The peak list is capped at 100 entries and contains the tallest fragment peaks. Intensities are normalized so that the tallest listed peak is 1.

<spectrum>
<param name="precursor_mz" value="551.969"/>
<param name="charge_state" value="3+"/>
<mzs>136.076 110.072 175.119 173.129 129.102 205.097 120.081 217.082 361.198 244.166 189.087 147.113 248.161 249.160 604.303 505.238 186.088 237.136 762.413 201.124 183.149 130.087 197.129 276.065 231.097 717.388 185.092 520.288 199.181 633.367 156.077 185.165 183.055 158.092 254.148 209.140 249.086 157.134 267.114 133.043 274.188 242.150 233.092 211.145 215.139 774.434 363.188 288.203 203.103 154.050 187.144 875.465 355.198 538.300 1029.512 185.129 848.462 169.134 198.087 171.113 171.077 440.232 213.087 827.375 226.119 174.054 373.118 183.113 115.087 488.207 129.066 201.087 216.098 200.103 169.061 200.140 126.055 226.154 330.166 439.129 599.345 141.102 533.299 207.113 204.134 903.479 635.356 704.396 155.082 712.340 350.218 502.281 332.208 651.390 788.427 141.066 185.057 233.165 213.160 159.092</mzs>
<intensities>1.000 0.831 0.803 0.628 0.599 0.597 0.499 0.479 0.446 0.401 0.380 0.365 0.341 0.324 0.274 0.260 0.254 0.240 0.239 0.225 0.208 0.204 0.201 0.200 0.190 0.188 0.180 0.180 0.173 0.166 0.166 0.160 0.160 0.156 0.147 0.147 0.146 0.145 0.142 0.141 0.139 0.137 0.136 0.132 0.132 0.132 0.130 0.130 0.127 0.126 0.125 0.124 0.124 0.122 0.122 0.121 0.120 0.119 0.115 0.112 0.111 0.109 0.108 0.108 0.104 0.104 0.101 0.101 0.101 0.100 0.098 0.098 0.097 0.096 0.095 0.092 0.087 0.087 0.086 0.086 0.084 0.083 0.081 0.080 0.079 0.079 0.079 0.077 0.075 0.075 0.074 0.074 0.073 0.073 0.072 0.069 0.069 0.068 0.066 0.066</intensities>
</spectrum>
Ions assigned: 175.119 [y1 +R], 505.238 [y4 +SQD], 604.303 [y5 +V], 717.388 [y6 +L], 788.427 [y7 +A], 875.465 [y8 +S], 237.136 [b2 +HV], 350.218 [b3 +L], 538.300 [b5 +ST], 651.390 [b6 +I], 158.092 [y1-NH3], 488.207 [y4-NH3], 332.208 [b3-H2O], 520.288 [b5-H2O], 633.367 [b6-H2O], 762.413 [b7-NH3], 848.462 [b8-H2O], 209.140 [a2], 110.072 [H immonium]
Best candidate: HVLSTIQSALVSQDR (prob. 0.99)
Modifications: none
Chemical formula: C70H120N22O24
Calculated monoisotopic mass: 1652.8846 Da
Intensity explained: 23%
Bond coverage: 10 of 14
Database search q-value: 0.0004
Species: Spodoptera frugiperda
Precursor neutral mass: 1652.885 Da
Order not fixed by the main ion series: H1-V2, S4-T5, S12-D14

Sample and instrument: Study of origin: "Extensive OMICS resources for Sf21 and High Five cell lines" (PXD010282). The study's record names Spodoptera frugiperda and Trichoplusia ni. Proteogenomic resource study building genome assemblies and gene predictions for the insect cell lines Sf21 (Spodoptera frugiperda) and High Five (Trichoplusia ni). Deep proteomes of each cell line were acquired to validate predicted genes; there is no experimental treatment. Conditions of this sample: strain: Sf21; material: cells; extract: tryptic peptides, high pH reversed-phase prefractionated; method: MaxQuant Andromeda peak list, HCD FTMS. Protein digestion was performed with trypsin. Multiply charged fragments may be listed at their singly charged m/z, since the data were charge-deconvoluted.